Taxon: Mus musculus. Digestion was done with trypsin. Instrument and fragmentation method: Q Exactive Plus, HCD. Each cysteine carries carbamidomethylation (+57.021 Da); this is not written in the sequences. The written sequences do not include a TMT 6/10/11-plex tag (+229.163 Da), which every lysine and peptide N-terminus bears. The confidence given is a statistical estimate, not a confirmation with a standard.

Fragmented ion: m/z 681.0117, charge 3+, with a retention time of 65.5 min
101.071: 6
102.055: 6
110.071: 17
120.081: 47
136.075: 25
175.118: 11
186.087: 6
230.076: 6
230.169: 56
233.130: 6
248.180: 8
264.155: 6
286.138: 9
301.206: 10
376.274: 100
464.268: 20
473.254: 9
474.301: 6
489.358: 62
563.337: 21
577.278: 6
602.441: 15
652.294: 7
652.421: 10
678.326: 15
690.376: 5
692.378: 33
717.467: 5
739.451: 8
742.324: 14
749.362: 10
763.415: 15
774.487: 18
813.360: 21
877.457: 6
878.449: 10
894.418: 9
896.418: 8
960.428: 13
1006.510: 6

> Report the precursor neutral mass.
(m/z − 1.00728) × 3 = 2040.013 Da.

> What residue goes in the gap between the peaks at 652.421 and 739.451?
Subtraction gives 87.030, which matches the residue mass of serine (S) (87.032).

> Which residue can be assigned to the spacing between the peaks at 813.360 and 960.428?
Observed difference: 147.068. Matching residue: phenylalanine (F). Residue mass: 147.068.

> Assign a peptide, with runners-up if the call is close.
1. M[Oxidation]YSDAFLNDSYLK | very strong, 99%

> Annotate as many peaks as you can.
  120.08 imm. F
  136.08 imm. Y
  230.08 ND internal
  230.17 cleaved tag
  376.27 y(1)
  489.36 y(2)
  652.42 y(3)
  678.33 b(4)-CH4SO
  739.45 y(4)
  742.32 b(4)
  749.36 b(5)-CH4SO
  813.36 b(5)
  960.43 b(6)

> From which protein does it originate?
Cohesin subunit SA-1 (Stag1, Q9D3E6), residues 321 to 333 (not unique: other genes encoding it, 1).

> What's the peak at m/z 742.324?
The peak at m/z 742.324 is b(4): the first 4 residues (MYSD), charge 1+.

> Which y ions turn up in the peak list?
y1, y2, y3 and y4.

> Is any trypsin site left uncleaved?
The peptide contains none.